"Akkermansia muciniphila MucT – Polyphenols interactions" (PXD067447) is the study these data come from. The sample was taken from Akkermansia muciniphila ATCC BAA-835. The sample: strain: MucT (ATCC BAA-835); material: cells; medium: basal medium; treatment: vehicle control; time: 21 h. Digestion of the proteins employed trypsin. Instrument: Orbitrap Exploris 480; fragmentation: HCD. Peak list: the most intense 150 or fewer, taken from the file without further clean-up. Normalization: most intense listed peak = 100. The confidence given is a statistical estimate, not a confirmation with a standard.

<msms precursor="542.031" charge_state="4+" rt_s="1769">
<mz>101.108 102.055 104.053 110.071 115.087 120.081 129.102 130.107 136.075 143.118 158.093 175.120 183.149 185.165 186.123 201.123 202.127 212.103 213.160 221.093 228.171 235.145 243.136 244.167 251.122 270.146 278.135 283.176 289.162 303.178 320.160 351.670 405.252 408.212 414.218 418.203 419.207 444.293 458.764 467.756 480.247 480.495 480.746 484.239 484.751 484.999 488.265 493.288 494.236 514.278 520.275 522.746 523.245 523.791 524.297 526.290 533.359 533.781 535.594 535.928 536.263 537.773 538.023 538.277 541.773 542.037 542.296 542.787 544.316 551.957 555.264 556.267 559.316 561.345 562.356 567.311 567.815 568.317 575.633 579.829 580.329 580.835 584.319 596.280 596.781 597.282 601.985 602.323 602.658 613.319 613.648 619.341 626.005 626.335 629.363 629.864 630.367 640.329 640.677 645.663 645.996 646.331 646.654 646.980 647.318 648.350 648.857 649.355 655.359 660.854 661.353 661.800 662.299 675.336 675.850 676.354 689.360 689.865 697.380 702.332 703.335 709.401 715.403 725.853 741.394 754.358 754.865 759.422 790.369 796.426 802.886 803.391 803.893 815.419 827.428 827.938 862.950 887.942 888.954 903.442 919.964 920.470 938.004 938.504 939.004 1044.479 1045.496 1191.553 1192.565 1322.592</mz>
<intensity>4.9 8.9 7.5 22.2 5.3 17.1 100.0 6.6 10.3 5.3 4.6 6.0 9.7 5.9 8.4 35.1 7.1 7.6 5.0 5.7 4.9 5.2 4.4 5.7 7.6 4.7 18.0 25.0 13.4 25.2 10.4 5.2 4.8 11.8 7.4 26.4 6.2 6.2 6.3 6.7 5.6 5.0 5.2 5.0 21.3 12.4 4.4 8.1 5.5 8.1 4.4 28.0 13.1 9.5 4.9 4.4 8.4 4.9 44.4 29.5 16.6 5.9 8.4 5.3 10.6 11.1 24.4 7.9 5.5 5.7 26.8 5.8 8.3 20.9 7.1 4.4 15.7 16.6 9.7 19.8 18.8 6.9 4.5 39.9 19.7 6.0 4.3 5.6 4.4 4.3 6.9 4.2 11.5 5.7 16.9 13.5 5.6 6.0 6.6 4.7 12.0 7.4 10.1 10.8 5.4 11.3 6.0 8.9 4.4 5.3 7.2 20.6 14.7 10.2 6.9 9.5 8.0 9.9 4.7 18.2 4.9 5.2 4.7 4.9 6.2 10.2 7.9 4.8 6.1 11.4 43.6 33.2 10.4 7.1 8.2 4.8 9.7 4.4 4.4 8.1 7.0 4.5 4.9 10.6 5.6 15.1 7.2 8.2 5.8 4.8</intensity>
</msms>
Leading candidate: KVYGIPGKMFGGDLFHEGGR
Confidence: 99%
Other possibilities: nothing close
PTMs: none | Elemental formula: C99H149N27O26S | Calculated monoisotopic mass: 2164.0888 Da | Explained intensity: 46% | Bond coverage: 15 of 19 | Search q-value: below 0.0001 | Protein match: Alpha-N-acetylglucosaminidase (Amuc_1220, B2URG0) | Location: 293-312 | Taxon: Akkermansia muciniphila | Neutral mass: 2164.095 Da
Peak identities: 175.120 -> y_1; 289.162 -> y_3; 418.203 -> y_4; 555.264 -> y_5; 278.135 -> y_5^2; 702.332 -> y_6; 351.670 -> y_6^2; 815.419 -> y_7; 408.212 -> y_7^2; 494.236 -> y_9^2; 1044.479 -> y_10; 522.746 -> y_10^2; 1191.553 -> y_11; 596.280 -> y_11^2; 1322.592 -> y_12; 661.800 -> y_12^2; 725.853 -> y_13^2; 484.239 -> y_13^3; 754.358 -> y_14^2; 802.886 -> y_15^2; 535.594 -> y_15^3; 887.942 -> y_17^2; 646.654 -> y_18^3; 228.171 -> b_2; 561.345 -> b_5; 675.850 -> b_13^2; 158.093 -> y_1-NH3; 544.316 -> b_5-NH3; 101.108 -> a_1; 537.773 -> precursor-NH3^4; 186.123 -> internal GK; 221.093 -> internal YG; 283.176 -> internal PGK; 320.160 -> internal VYG; 414.218 -> internal PGKM; 102.055 -> immonium E; 104.053 -> immonium M; 110.071 -> immonium H; 120.081 -> immonium F; 136.075 -> immonium Y; 419.207 -> y_4 iso1; 523.245 -> y_10^2 iso1; 535.928 -> y_15^3 iso1; 536.263 -> y_15^3 iso2; 538.023 -> precursor-NH3^4 iso1; 538.277 -> precursor-NH3^4 iso2; 556.267 -> y_5 iso1; 596.781 -> y_11^2 iso1; 597.282 -> y_11^2 iso2; 662.299 -> y_12^2 iso1; 676.354 -> b_13^2 iso1; 703.335 -> y_6 iso1; 754.865 -> y_14^2 iso1; 803.391 -> y_15^2 iso1; 803.893 -> y_15^2 iso2; 1192.565 -> y_11 iso1